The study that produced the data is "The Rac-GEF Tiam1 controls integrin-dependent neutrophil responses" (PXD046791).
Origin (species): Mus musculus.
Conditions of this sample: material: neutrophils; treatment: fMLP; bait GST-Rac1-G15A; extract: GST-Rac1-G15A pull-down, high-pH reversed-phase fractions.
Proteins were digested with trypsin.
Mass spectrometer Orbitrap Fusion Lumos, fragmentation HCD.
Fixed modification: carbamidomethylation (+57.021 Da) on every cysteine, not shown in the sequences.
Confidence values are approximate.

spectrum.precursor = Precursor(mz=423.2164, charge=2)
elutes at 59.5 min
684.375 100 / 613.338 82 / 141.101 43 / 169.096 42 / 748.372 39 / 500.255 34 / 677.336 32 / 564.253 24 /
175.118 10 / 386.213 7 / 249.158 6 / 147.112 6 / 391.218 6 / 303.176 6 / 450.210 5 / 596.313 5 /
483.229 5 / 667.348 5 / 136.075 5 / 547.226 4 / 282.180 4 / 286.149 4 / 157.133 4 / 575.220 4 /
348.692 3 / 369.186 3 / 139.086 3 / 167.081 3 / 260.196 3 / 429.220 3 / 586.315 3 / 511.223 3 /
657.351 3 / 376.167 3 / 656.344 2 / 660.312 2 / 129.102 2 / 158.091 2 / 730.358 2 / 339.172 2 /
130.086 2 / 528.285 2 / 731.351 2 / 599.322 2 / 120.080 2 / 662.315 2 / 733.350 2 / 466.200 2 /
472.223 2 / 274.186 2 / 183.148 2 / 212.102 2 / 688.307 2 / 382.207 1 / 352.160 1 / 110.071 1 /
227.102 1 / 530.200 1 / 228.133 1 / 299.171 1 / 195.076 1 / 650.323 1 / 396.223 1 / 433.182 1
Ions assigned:
a2	141.101
y1-NH3	158.091
b2	169.096
y1	175.118
b3	282.180
y2-NH3	286.149
int(ALN)	299.171
y2	303.176
y5²⁺	339.172
y3-CH4SO	386.213
prec-CH4SO²⁺	391.218
b4	396.223
y3-NH3	433.182
y3	450.210
y4-CH4SO	500.255
y4-NH3	547.226
y4	564.253
y5-CH4SO	613.338
y5-NH3	660.312
y5	677.336
y6-CH4SO	684.375
y6-NH3	731.351
y6	748.372
Best hit: PALNM[Oxidation]QR (confidence 99%)
PTMs: oxidation on M5
Elemental formula: C34H60N12O11S
Precursor error: -5.1 ppm
Share of listed intensity explained: 81%
Backbone bonds with an ion: 6 of 6
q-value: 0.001
Protein match: Myeloperoxidase (Mpo, P11247)
Taxon: Mus musculus
Cleavage: one end was not made by the enzyme